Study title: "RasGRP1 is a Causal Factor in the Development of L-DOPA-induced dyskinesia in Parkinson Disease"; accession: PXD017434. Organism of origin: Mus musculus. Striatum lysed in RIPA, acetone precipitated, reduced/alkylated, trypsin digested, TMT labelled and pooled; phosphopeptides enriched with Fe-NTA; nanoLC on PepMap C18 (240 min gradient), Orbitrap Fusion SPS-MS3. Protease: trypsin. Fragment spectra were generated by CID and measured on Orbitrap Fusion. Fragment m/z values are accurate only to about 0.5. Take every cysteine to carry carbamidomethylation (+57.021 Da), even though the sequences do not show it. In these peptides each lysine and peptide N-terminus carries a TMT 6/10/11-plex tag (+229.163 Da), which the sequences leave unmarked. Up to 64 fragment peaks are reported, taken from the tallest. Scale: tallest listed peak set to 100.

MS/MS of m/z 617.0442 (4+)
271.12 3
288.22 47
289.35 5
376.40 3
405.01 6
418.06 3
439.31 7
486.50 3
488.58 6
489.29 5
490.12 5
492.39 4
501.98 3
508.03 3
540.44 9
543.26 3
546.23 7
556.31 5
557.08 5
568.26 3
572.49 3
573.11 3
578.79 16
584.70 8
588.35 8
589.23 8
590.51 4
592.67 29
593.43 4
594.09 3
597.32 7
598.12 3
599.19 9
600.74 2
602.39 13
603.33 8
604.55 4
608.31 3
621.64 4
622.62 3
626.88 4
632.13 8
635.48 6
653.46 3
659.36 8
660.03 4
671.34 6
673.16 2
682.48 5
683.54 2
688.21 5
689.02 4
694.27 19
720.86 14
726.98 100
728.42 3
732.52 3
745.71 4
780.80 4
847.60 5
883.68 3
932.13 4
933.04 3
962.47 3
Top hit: LLSQHS(+79.97)VEYHDDELSDLR
Assignment confidence: probable, 95%
Mods: phosphorylation on S6
Molecular formula: C100[13C]4H163N27[15N]O39P
Theoretical neutral mass: 2464.1474 Da
Precursor mass error: +0.1 ppm
Intensity explained: 54%
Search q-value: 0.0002
Measured neutral mass: 2464.148 Da
Residues whose order the peaks leave open: L1-S3, H5-E8, Y9-H10, E13-L14, S15-D16, L17-R18
Matched peaks: y2 at 288.22; b11^3+ at 540.44; b3 at 543.26; b12^3+ at 578.79; p-98^4+ at 592.67; y14^3+ at 599.19; b8^2+ at 602.39; y10^2+ at 632.13; b14^3+ at 659.36; b4 at 671.34; b16-98^3+ at 694.27; b16^3+ at 726.98; y6 at 732.52; y8 at 962.47